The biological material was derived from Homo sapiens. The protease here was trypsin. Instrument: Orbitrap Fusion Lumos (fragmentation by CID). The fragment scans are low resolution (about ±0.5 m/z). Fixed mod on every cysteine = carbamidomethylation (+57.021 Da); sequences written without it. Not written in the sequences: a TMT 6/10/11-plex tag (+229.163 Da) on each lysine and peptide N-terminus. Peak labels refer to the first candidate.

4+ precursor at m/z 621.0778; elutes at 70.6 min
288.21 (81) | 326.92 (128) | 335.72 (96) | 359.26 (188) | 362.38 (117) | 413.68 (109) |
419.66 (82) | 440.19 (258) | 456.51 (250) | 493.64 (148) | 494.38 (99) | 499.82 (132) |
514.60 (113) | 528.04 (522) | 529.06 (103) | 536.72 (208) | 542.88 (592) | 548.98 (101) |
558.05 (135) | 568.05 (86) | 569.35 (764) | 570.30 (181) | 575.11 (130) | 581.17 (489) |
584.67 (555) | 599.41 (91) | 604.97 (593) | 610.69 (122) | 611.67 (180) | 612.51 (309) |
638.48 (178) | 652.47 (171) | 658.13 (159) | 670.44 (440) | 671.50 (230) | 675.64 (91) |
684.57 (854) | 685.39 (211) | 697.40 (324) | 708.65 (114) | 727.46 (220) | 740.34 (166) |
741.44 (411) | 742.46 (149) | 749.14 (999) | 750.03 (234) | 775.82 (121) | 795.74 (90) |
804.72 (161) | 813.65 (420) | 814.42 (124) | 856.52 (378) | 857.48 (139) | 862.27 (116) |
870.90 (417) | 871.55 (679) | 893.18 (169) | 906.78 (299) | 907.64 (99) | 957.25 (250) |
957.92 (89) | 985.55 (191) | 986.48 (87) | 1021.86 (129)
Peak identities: 359.26 is b1; 440.19 is y3; 528.04 is y6++; 542.88 is y11+++; 548.98 is b8-H2O++; 558.05 is b8++; 569.35 is y4 or b3; 581.17 is y12+++; 584.67 is y7++; 604.97 is y13+++; 652.47 is b4-H2O; 658.13 is b10++; 670.44 is b4; 671.50 is b4 M+1; 684.57 is y9++; 697.40 is y5; 741.44 is b5; 742.46 is b5 M+1; 749.14 is y10++; 813.65 is y11++; 856.52 is b6; 857.48 is b6 M+1; 870.90 is y12++; 893.18 is b12++; 906.78 is y13++; 957.25 is b13++ or y14++; 985.55 is b7; 986.48 is b7 M+1; 1021.86 is b14++
Match: EPLTADEEEALKQEHQR [near certain, 99%]
Cleavages seen: 10 of 16
From protein: Bromodomain adjacent to zinc finger domain protein 1A (BAZ1A, Q9NRL2)
Taxon: Homo sapiens
Measured neutral mass: 2480.282 Da
Order not fixed by the main ion series: P2-T4, E9-A10, Q13-E14, H15-R17